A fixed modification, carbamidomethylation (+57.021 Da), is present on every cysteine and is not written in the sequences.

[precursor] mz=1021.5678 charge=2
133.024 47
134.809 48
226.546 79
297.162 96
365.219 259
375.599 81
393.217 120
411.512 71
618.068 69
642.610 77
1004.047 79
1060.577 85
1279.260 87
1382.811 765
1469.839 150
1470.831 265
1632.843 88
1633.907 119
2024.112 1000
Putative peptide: QPALYSPLLVSNLATLADR, probability 60%
Explained peaks: b4-NH3 393.217 | y13 1382.811 | y14 1469.839 | y14 isotope 1470.831

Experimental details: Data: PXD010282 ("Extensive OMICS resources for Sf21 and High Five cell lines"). Species in the dataset: Spodoptera frugiperda and Trichoplusia ni. Recorded for this sample: strain: High Five; material: cells; extract: tryptic peptides, high pH reversed-phase prefractionated; method: MaxQuant Andromeda peak list, HCD FTMS. Cleaved with trypsin. Charge deconvolution was applied to those fragments whose charge was readable.